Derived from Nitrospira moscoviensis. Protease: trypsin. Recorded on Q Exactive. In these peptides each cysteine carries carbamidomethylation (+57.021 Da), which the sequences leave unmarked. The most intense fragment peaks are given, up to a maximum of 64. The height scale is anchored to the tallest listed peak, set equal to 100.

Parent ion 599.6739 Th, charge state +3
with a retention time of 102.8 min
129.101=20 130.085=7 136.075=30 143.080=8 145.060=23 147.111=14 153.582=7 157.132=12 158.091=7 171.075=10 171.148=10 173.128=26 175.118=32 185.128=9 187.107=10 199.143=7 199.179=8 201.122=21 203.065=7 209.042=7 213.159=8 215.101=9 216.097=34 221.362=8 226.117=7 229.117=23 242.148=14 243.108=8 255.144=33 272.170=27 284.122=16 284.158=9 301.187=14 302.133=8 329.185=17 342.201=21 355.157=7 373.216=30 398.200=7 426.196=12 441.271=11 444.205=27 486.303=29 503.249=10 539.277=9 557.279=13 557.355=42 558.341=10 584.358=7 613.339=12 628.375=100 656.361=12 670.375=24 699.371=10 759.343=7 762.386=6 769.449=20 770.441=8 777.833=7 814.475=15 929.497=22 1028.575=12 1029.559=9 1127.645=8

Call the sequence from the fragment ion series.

A neutral mass of 1796.000 Da follows from the precursor at m/z 599.6739 with charge 3+.

y series, read from the C-terminus, starting from water plus a proton (19.018):
y1 175.118: +156.100 = R
y2 272.170: +97.052 = P
y3 373.216: +101.046 = T
y4 486.303: +113.087 = L/I
y6 628.375: +142.072 = tentatively A + A
y8 814.475: +186.100 = a mass that would fit S + V
y9 929.497: +115.022 = D
y10 1028.575: +99.078 = V
y11 1127.645: +99.070 = V
The whole peptide (MH+) lies 669.36 above the last y ion, matching an unassigned stretch

b ladder from the N-terminus, baseline proton = 1.007:
b2 145.060: +144.053 = a mass that would fit G + S
b3 216.097: +71.037 = A
b4 329.185: +113.088 = L/I
b5 444.205: +115.020 = D
b7 670.375: +226.170 = tentatively L/I + L/I
b8 769.449: +99.074 = V

Combined: (144.053 Da)ALD(226.170 Da)VVD(186.100 Da)(142.072 Da)LTPR. These steps give only the mass of each gap. Mass does not tell L from I, so L stands for either.

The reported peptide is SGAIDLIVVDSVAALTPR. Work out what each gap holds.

- SG: calculated 144.053, observed 144.053
- LI: calculated 226.168, observed 226.170
- SV: calculated 186.100, observed 186.100
- AA: calculated 142.074, observed 142.072
Total: 1796.004 Da calculated, 1796.000 Da from the precursor.

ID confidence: 99%
Identified fragments:
internal AA	143.080
b2	145.060
internal AI-CO	157.132
y1-NH3	158.091
internal VV-CO	171.148
y1	175.118
internal AI	185.128
internal SV	187.107
internal VV	199.143
internal ID-CO	201.122
internal DS	203.065
internal IV	213.159
internal VD	215.101
b3	216.097
internal ID	229.117
internal GAI	242.148
y2-NH3	255.144
y2	272.170
internal VDS-H2O	284.122
a4	301.187
internal VDS	302.133
b4	329.185
internal IDL	342.201
y3	373.216
b5-H2O	426.196
internal DLIV	441.271
b5	444.205
y4	486.303
b6-H2O	539.277
y6	628.375
b7	670.375
b8	769.449
y8	814.475
y9	929.497
y10	1028.575
y11	1127.645